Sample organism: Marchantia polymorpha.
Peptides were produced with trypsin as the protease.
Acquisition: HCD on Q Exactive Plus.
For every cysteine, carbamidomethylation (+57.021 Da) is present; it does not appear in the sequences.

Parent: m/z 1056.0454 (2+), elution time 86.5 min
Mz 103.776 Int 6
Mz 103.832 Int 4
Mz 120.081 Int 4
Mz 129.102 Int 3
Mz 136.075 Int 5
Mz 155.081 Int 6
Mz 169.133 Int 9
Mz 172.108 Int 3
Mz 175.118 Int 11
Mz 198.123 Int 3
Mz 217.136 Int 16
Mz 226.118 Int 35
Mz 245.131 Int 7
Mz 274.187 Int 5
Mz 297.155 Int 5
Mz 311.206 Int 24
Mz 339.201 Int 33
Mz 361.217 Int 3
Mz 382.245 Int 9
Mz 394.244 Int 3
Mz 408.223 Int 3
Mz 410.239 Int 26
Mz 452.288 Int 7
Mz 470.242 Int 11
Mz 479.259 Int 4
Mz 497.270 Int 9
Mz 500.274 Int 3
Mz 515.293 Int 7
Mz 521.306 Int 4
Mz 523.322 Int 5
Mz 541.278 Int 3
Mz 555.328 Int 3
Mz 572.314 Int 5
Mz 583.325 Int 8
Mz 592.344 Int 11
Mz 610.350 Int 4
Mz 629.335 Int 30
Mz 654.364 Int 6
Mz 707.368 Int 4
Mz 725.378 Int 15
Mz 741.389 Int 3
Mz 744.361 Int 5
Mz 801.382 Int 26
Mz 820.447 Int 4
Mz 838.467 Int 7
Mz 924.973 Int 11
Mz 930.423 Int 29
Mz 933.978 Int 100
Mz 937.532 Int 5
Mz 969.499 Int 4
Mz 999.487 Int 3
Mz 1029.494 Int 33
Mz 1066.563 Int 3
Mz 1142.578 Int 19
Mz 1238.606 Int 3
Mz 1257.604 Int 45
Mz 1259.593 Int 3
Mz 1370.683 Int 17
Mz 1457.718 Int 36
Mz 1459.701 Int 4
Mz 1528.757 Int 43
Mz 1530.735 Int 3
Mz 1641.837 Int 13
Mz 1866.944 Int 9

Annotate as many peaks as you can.
175.118 y1 | 274.187 y2 | 361.217 y3 | 515.293 y5 | 572.314 y6 | 629.335 y7 | 744.361 y8 | 801.382 y9 | 930.423 y10 | 1029.494 y11 | 1142.578 y12 | 1257.604 y13 | 1370.683 y14 | 1457.718 y15 | 1528.757 y16 | 1641.837 y17 | 1866.944 y20 | 933.978 y20(2+) | 245.131 b2 | 470.242 b5 | 583.325 b6 | 654.364 b7 | 741.389 b8 | 969.499 b10 | 924.973 y20-H2O(2+) | 217.136 a2 | 555.328 a6 | 155.081 PG internal | 226.118 PGA internal | 339.201 PGAI internal | 410.239 PGAIA internal | 497.270 PGAIAS internal

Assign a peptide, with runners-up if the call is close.
LMPGAIASIDIVEGDGGPGSVR
Reliability: 99%
Close rivals: none in contention